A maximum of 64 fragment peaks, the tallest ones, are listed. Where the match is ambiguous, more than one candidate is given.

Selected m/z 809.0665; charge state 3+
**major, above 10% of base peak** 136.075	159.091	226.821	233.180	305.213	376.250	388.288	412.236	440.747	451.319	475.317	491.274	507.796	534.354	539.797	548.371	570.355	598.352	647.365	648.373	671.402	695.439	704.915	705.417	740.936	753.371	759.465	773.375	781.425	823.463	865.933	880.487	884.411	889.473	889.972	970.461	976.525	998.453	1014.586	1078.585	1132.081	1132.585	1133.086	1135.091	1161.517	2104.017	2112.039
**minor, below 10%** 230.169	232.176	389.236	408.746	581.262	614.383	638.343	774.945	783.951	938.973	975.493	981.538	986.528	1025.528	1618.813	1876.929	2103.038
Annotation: 451.32 (y1 +K(+304.21)), 598.35 (y2 +M(+15.99)), 823.46 (y4 +PQ), 412.24 (y4^2+), 880.49 (y5 +G), 440.75 (y5^2+), 981.54 (y6 +T), 1078.59 (y7 +P), 539.80 (y7^2+), 376.25 (b1 +(+304.21)-A), 491.27 (b2 +D), 638.34 (b3 +F), 753.37 (b4 +D), 884.41 (b5 +M), 998.45 (b6 +N), 1161.52 (b7 +Y), 534.35 (y2-CH4SO), 759.47 (y4-CH4SO), 408.75 (y5-CH4SO^2+), 1014.59 (y7-CH4SO), 507.80 (y7-CH4SO^2+), 970.46 (a6), 136.08 (imm. Y), 159.09 (imm. W), 305.21 (tag ion)
Assignment: (+304.21)-ADFDMNYWPTGPQM(+15.99)K(+304.21)
ID confidence: confident
Other candidates: none close
PTMs: a TMTpro tag on the N-terminus, oxidation on M14 and a TMTpro tag on K15 | Cleavages seen: 13 of 14 | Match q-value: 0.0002 | Observed mass: 2424.178 Da | Order not fixed by the main ion series: P12-Q13

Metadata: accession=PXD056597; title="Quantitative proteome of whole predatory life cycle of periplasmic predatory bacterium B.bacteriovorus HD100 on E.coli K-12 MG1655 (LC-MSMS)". Sample: Bdellovibrio bacteriovorus HD100. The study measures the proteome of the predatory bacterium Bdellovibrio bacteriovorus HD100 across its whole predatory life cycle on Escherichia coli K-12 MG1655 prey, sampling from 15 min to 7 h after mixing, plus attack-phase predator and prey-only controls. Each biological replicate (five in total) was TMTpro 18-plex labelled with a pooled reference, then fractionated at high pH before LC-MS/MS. Experimental condition: strain: HD100 and K-12 MG1655; material: cell pellet; genotype: wild type; medium: Ca/HEPES buffer. Proteins were proteolysed with trypsin. Instrument used: Orbitrap Fusion Lumos.